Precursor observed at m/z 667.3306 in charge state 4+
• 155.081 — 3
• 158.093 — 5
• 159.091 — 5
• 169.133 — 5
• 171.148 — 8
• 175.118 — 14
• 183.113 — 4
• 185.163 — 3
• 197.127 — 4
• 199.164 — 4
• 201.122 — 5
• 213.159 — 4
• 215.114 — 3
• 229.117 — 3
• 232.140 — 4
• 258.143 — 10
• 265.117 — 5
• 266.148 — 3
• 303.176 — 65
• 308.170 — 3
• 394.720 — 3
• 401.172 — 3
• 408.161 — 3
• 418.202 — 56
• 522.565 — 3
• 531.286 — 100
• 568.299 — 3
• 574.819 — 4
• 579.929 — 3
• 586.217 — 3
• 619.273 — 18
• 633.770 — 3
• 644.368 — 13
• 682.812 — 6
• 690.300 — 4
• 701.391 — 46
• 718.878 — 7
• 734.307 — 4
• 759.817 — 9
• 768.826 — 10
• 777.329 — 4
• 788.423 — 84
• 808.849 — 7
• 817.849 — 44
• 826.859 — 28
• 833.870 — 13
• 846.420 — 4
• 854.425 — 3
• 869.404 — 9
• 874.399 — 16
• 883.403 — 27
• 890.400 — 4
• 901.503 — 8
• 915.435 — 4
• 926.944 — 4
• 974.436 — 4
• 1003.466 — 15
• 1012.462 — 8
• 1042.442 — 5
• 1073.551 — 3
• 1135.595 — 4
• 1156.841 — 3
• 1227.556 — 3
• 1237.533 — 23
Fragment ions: 175.118 -> y1 +R, 232.140 -> y2 +G, 303.176 -> y3 +A, 418.202 -> y4 +D, 531.286 -> y5 +I, 266.148 -> y5(2+), 644.368 -> y6 +I, 701.391 -> y7 +G, 788.423 -> y8 +S, 394.720 -> y8(2+), 901.503 -> y9 +L, 197.127 -> b2 +VP, 1227.556 -> b12, 682.812 -> b13(2+) +H, 522.565 -> b15(3+) +NS, 826.859 -> b16(2+) +S, 883.403 -> b17(2+) +L, 158.093 -> y1-NH3, 215.114 -> y2-NH3, 401.172 -> y4-NH3, 817.849 -> b16-H2O(2+), 874.399 -> b17-H2O(2+), 1003.466 -> b20-NH3(2+), 169.133 -> a2, 155.081 -> internal PG, 183.113 -> internal SL-H2O, 201.122 -> internal SL, 229.117 -> internal ID, 258.143 -> internal GSL
Top candidate: VPGYGNNMGSLHHNSSLLSGIIDAGR [secure]
Modified residues: none
Formula: C113H180N36O37S
Calculated monoisotopic mass: 2665.3031 Da
Precursor error: -3.7 ppm
Matched intensity: 74%
Bonds covered: 14 of 25
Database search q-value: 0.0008
Precursor neutral mass: 2665.293 Da

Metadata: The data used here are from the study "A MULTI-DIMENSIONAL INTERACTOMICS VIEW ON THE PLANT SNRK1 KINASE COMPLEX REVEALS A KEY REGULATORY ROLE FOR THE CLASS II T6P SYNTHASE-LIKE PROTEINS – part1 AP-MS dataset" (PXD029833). This one is from Arabidopsis thaliana. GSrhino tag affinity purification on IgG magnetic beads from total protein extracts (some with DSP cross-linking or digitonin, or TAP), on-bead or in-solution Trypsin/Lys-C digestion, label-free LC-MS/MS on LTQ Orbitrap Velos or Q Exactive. Cleaved with trypsin.